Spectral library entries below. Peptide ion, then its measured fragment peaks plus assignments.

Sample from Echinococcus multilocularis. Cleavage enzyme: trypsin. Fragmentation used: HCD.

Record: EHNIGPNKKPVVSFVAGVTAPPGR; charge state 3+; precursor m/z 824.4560
175.119	10	y1
197.128	22	internal PV
200.140	6	internal NI-28
207.113	6	internal SF-28
216.586	7	?
216.612	7	?
221.104	16	?
228.135	5	internal NI
235.108	8	internal SF
249.098	44	b2-18
250.082	7	?
266.125	5	?
267.109	88	b2
269.161	6	?
296.195	12	internal PVV
302.640	7	?
329.191	5	y3
334.177	5	internal VSF
340.199	8	y7-18(2+)
363.141	39	b3-18
364.139	7	?
366.215	11	?
380.193	7	?
381.152	77	b3
383.229	6	internal PVVS
393.190	6	?
397.220	11	internal GPNK
409.219	31	y4-17
426.246	62	y4
448.231	20	?
450.209	8	?
466.241	9	a4
476.223	18	b4-18
494.235	25	b4
497.284	30	y5
525.316	10	?
533.246	10	b5-18
551.256	11	b5
598.331	66	y6
638.400	5	?
657.372	5	b12(2+)
697.400	20	y7
752.440	4	?
754.420	100	y8
765.413	5	b14-18(2+)
774.424	6	b14(2+)
801.456	5	?
809.954	5	?
820.503	8	?
924.525	45	y10
961.548	4	?
990.064	6	?
1000.532	5	b9-18
1018.536	10	b9
1019.558	6	?
1054.596	9	?
1071.588	19	y11
1103.133	5	y22(2+)
1153.676	9	?
1158.626	41	y12
1224.710	7	?
1257.699	20	y13
1282.726	5	?
1453.818	35	y15
Confidence in the match: 0.99